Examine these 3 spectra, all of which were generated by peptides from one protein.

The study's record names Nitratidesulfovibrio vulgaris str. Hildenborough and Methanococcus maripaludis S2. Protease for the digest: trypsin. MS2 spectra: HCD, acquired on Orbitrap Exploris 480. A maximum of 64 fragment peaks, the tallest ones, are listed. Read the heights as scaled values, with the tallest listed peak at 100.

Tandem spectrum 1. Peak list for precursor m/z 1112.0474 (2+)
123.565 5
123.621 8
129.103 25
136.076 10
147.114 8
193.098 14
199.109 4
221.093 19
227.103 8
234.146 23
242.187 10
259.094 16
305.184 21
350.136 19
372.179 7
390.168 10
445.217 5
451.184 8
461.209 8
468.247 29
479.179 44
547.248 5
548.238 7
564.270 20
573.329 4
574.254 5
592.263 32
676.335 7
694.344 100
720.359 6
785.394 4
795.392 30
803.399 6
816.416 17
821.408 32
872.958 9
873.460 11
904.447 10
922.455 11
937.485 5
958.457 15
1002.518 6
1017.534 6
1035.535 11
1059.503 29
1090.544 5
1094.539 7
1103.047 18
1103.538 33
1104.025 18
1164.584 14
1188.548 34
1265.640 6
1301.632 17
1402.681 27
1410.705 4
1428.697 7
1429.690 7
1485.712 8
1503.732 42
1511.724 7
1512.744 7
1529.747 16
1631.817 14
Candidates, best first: {"GYEELKTTLETYTPEYASK": 0.99}
Fragment ions: 147.114 y1 | 234.146 y2 | 305.184 y3 | 468.247 y4 | 694.344 y6 | 795.392 y7 | 958.457 y8 | 1059.503 y9 | 1188.548 y10 | 1301.632 y11 | 1402.681 y12 | 1503.732 y13 | 1631.817 y14 | 816.416 y14(2+) | 872.958 y15(2+) | 937.485 y16(2+) | 221.093 b2 | 350.136 b3 | 479.179 b4 | 592.263 b5 | 720.359 b6 | 821.408 b7 | 922.455 b8 | 1035.535 b9 | 1164.584 b10 | 1265.640 b11 | 1428.697 b12 | 1529.747 b13 | 129.103 y1-H2O | 676.335 y6-H2O | 1485.712 y13-H2O | 574.254 b5-H2O | 803.399 b7-H2O | 904.447 b8-H2O | 1017.534 b9-H2O | 1511.724 b13-H2O | 193.098 a2 | 451.184 a4 | 564.270 a5 | 1103.047 prec-H2O(2+) | 1103.538 prec-NH3(2+) | 199.109 internal TP | 227.103 internal PE | 242.187 internal LK | 259.094 internal EE | 372.179 internal EEL | 390.168 internal PEY | 461.209 internal PEYA | 548.238 internal PEYAS | 136.076 immonium Y | 873.460 y15(2+) isotope | 1429.690 b12 isotope

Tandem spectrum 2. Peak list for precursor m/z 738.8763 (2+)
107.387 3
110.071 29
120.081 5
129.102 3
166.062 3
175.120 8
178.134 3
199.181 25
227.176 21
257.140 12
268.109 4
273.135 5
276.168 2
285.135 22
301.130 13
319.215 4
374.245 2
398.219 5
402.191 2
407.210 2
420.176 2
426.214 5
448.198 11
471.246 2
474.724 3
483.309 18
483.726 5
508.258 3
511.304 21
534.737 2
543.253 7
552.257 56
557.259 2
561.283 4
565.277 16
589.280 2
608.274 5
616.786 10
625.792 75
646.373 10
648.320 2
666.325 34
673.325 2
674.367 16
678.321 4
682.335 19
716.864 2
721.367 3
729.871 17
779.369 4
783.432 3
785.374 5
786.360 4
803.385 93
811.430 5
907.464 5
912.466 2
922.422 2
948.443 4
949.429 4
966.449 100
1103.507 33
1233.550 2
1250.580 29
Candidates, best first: {"IIFHYHTGTMTR": 0.99}
Fragment ions: 175.120 y1 | 276.168 y2 | 407.210 y3 | 508.258 y4 | 565.277 y5 | 666.325 y6 | 803.385 y7 | 966.449 y8 | 483.726 y8(2+) | 1103.507 y9 | 552.257 y9(2+) | 1250.580 y10 | 625.792 y10(2+) | 682.335 y11(2+) | 227.176 b2 | 374.245 b3 | 511.304 b4 | 674.367 b5 | 811.430 b6 | 912.466 b7 | 648.320 y6-H2O | 785.374 y7-H2O | 786.360 y7-NH3 | 948.443 y8-H2O | 949.429 y8-NH3 | 474.724 y8-H2O(2+) | 543.253 y9-H2O(2+) | 1233.550 y10-NH3 | 616.786 y10-H2O(2+) | 673.325 y11-H2O(2+) | 199.181 a2 | 483.309 a4 | 646.373 a5 | 783.432 a6 | 729.871 prec-H2O(2+) | 257.140 internal FH-CO | 273.135 internal HY-CO | 285.135 internal FH | 301.130 internal HY | 398.219 internal IFH | 448.198 internal FHY | 561.283 internal IFHY | 110.071 immonium H | 120.081 immonium F
Probable co-eluting peptide: IIDEVKTPQDRY (2+), giving 471.246 b4 | 678.321 y5 | 779.369 y6 | 907.464 y7

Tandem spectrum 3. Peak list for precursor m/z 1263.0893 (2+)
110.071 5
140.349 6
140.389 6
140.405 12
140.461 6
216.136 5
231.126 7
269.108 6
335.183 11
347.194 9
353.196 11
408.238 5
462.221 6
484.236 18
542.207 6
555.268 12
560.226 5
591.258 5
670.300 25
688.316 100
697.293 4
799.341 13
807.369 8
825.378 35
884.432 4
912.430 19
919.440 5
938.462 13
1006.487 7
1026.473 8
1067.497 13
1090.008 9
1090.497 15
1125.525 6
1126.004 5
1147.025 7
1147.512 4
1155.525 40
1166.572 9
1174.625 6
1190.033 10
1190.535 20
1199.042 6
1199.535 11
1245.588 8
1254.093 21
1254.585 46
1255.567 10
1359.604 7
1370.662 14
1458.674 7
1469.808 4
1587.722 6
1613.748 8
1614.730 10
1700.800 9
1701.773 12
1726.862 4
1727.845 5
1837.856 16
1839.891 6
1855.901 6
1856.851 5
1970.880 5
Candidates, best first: {"SKHMADEINEGFVEIHPEDAEK": 0.99}
Fragment ions: 347.194 y3 | 462.221 y4 | 591.258 y5 | 688.316 y6 | 825.378 y7 | 938.462 y8 | 1067.497 y9 | 1166.572 y10 | 1370.662 y12 | 1613.748 y14 | 807.369 y14(2+) | 1726.862 y15 | 1855.901 y16 | 1970.880 y17 | 216.136 b2 | 353.196 b3 | 484.236 b4 | 555.268 b5 | 670.300 b6 | 799.341 b7 | 912.430 b8 | 1026.473 b9 | 1155.525 b10 | 1359.604 b12 | 1458.674 b13 | 1587.722 b14 | 1700.800 b15 | 1837.856 b16 | 919.440 b16(2+) | 1090.008 b19(2+) | 1125.525 b20(2+) | 1190.033 b21(2+) | 1147.025 y20-NH3(2+) | 335.183 b3-H2O | 884.432 a8 | 1254.093 prec-H2O(2+) | 1254.585 prec-NH3(2+) | 269.108 internal HM | 110.071 immonium H | 1190.535 b21(2+) isotope

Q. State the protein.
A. F420-dependent formate dehydrogenase 1 subunit alpha (fdhA1, Q6LXQ1, Methanococcus maripaludis).

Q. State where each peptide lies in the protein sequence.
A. GYEELKTTLETYTPEYASK (243-261), IIFHYHTGTMTR (569-580), SKHMADEINEGFVEIHPEDAEK (582-603).

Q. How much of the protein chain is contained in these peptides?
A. 53 of its 674 residues (8%).